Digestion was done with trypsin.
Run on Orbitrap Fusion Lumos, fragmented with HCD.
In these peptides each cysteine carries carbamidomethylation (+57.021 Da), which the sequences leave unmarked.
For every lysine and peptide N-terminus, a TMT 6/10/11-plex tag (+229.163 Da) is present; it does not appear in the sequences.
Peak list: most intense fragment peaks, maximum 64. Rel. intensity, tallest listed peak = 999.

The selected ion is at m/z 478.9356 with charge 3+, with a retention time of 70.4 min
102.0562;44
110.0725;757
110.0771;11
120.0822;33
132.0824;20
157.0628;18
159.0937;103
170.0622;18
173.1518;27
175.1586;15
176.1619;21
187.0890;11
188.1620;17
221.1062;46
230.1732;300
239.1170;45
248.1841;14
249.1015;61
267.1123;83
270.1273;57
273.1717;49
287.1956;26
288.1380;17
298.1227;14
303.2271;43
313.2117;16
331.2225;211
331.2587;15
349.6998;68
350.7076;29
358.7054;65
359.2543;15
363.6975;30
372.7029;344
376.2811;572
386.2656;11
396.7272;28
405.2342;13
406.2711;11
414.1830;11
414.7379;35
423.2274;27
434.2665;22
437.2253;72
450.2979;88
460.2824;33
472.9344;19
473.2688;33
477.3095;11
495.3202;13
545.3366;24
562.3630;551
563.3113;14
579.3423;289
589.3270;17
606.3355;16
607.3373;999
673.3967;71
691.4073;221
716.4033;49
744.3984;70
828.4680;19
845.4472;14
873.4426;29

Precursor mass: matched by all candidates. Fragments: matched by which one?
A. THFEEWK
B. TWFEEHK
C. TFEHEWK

Pick C, TFEHEWK.

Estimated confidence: very strong
Fragment matches:
  376.2811 y1
  562.3630 y2
  691.4073 y3
  828.4680 y4
  414.7379 y4++
  331.2225 b1
  607.3373 b3
  744.3984 b4
  372.7029 b4++
  873.4426 b5
  437.2253 b5++
  359.2543 y1-NH3
  545.3366 y2-NH3
  273.1717 y2-NH3++
  673.3967 y3-H2O
  460.2824 b2-H2O
  589.3270 b3-H2O
  363.6975 b4-H2O++
  303.2271 a1
  450.2979 a2
  579.3423 a3
  716.4033 a4
  845.4472 a5
  472.9344 parent-H2O+++
  239.1170 int(EH-CO)
  249.1015 int(EH-H2O)
  267.1123 int(EH)
  414.1830 int(FEH)
  102.0562 imm E
  110.0725 imm H
  120.0822 imm F
  159.0937 imm W
  230.1732 whole tag